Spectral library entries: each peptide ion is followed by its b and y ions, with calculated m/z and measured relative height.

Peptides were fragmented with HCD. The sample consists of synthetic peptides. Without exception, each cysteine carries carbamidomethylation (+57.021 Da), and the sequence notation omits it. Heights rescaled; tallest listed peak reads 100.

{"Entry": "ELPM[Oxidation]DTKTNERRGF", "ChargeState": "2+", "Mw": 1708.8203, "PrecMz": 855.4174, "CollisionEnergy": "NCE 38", "mz_values": [243.13,379.21,504.27,535.31,554.80,612.31,734.35], "intensity_values": [6,8,7,15,100,11,8], "ion": ["b2","y3","y8++","y4","y9++","y10++","y12++"]}

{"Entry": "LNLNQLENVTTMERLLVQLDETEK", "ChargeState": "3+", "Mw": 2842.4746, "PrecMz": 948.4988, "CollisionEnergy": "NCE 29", "mz_values": [228.13,341.22,455.26,506.25,621.27,802.42,862.42,903.47,939.49,953.00,961.48,1010.02,1074.55,1131.09,1195.12,1252.14,1308.68,1365.70,1371.69], "intensity_values": [100,19,10,15,11,12,13,42,27,15,13,53,96,78,57,65,38,10,24], "ion": ["b2","b3","b4","y4","y5","y13++","y7","y15++","b8","y16++","y8","y17++","y18++","y19++","y20++","y21++","y22++","y23++","b12"]}

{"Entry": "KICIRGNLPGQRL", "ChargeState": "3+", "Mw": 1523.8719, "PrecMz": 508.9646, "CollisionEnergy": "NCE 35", "mz_values": [132.10,242.19,285.67,288.20,336.20,342.21,364.72,399.24,402.22,416.26,421.74,473.28,478.28,505.80,515.30,555.32,562.34,570.34,619.35,642.35,683.42,698.90,797.46,842.47,854.48,955.55], "intensity_values": [2,2,7,1,1,1,1,1,1,1,2,5,3,3,1,1,7,24,1,100,2,70,1,2,2,1], "ion": ["y1","b2","y5++","y2","b5++","y6++","b6++","y7++","b3","y3","b7++","y4","b8++","y9++","b4","b10++","y10++","y5","b11++","y11++","y6","y12++","y7","b7","y8","b8"]}

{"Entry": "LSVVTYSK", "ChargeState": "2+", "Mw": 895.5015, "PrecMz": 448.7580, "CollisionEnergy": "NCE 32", "mz_values": [147.11,201.12,234.14,300.19,397.21,498.26,597.32,696.39,783.42], "intensity_values": [31,62,47,17,58,92,86,81,100], "ion": ["y1","b2","y2","b3","y3","y4","y5","y6","y7"]}

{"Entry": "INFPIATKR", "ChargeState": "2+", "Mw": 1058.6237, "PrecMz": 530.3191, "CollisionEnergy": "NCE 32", "mz_values": [175.12,228.13,294.70,303.21,343.22,375.20,404.26,416.76,473.78,475.30,588.38,685.44,832.50,946.55], "intensity_values": [11,75,1,2,29,9,3,27,6,11,13,100,28,11], "ion": ["y1","b2","y5++","y2","y6++","b3","y3","y7++","y8++","y4","y5","y6","y7","y8"]}

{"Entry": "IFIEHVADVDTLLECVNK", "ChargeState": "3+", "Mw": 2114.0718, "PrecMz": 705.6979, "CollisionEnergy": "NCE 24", "mz_values": [147.11,261.16,261.16,381.69,520.25,570.29,620.81,649.30,677.36,762.38,806.90,810.45,875.47,925.48,927.97,927.97,976.51,1001.50,1024.55,1091.54,1240.62], "intensity_values": [15,45,45,13,19,16,41,63,21,100,11,11,21,17,21,21,15,81,11,10,28], "ion": ["y1","y2","b2","y6++","y4","b10++","b11++","y5","b12++","y6","y14++","b7","y7","b8","y16++","b16++","y8","y17++","b9","y9","b11"]}

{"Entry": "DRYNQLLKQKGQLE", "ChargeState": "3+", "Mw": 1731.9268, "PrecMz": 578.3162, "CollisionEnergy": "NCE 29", "mz_values": [148.06,261.14,275.12,339.15,395.70,415.74,452.24,472.28,549.24,574.32,580.31,644.36,672.87,677.30,702.38,736.90,790.38,793.44,830.47,903.47,943.56,1031.56], "intensity_values": [61,48,4,51,16,14,6,10,24,11,13,13,11,100,23,58,58,26,46,46,26,5], "ion": ["y1","y2","b4++","b5++","b6++","y7++","b7++","y8++","b4","y5","b9++","b10++","b11++","b5","y6","b12++","b6","b13++","y7","b7","y8","b8"]}

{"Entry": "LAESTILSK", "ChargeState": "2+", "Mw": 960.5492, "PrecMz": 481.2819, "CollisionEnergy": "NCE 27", "mz_values": [147.11,185.13,234.14,281.18,314.17,347.23,389.22,401.20,424.74,460.31,502.25,561.36,615.33,648.39,728.42,777.44,848.47], "intensity_values": [2,56,9,1,6,11,1,1,1,4,1,6,1,32,1,100,55], "ion": ["y1","b2","y2","y5++","b3","y3","y7++","b4","y8++","y4","b5","y5","b6","y6","b7","y7","y8"]}

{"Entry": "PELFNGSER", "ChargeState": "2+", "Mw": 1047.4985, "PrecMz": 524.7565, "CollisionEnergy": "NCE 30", "mz_values": [175.12,227.10,304.16,340.19,391.19,448.22,487.26,562.26,601.30,709.33,822.41,951.45], "intensity_values": [9,79,1,27,3,17,3,34,1,67,100,51], "ion": ["y1","b2","y2","b3","y3","y4","b4","y5","b5","y6","y7","y8"]}

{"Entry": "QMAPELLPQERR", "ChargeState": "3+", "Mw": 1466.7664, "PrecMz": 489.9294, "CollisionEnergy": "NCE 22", "mz_values": [166.11,175.12,260.11,331.14,343.19,399.73,456.27,520.80,569.32,588.32,604.84,670.36], "intensity_values": [3,5,5,6,6,7,9,13,100,5,51,8], "ion": ["y2++","y1","b2","b3","y5++","y6++","y7++","y8++","y9++","y4","y10++","y11++"]}

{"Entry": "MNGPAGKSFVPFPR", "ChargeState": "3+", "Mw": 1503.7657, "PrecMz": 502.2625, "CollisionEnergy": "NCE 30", "mz_values": [175.12,246.09,258.65,272.17,303.11,419.24,489.28,516.29,517.79,601.84,615.36,630.35,687.37,743.35,762.43,849.46,890.42,977.56,1034.58,1105.62], "intensity_values": [12,9,19,13,1,8,1,100,8,10,9,22,19,2,7,14,9,2,5,2], "ion": ["y1","b2","y4++","y2","b3","y3","y8++","y4","y9++","y11++","y5","y12++","y13++","b8","y6","y7","b9","y8","y9","y10"]}

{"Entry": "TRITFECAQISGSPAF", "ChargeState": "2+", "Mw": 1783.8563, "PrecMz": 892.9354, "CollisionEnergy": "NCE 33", "mz_values": [166.09,237.12,258.16,334.18,371.24,421.21,472.29,490.24,554.27,565.26,610.81,619.36,654.32,678.35,748.40,810.40,908.43,979.47,1107.53,1220.61,1307.64,1364.66,1451.69], "intensity_values": [6,13,2,100,3,10,4,4,7,3,4,5,3,2,16,2,8,13,33,17,12,11,39], "ion": ["y1","y2","b2","y3","b3","y4","b4","b8++","b9++","y6","b10++","b5","b11++","y7","b6","b15++","b7","b8","b9","b10","b11","b12","b13"]}

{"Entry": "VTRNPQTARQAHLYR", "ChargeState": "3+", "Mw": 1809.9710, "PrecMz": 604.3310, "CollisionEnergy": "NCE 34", "mz_values": [175.12,201.12,284.66,294.67,330.18,338.18,348.69,357.22,394.21,399.22,451.27,471.27,472.26,507.78,512.79,558.31,576.82,588.33,612.33,622.34,659.36,670.86,680.86,696.38,727.88,737.41,787.42,797.43,805.93,818.94,868.46], "intensity_values": [100,12,1,6,4,13,6,22,3,4,17,22,7,10,24,7,10,24,26,5,25,85,68,9,53,33,23,44,8,40,4], "ion": ["y1","b2","b5++","y4++","y5++","y2","b6++","b3","y6++","b7++","y3","b4","y7++","y8++","b9++","y9++","b10++","y4","b11++","y10++","y5","y11++","b12++","b6","y12++","b13++","y6","b7","y13++","b14++","b8"]}

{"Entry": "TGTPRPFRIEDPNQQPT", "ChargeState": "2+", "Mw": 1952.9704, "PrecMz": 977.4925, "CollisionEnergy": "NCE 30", "mz_values": [159.08,217.12,513.28,635.83,684.33,799.36,805.41,869.44,898.46,917.96,926.97,1155.63,1270.65,1441.71], "intensity_values": [3,20,8,100,60,3,8,17,3,5,11,9,66,5], "ion": ["b2","y2","b5","b11++","y6","y7","b14++","b15++","y15++","b16++","y16++","b10","b11","y12"]}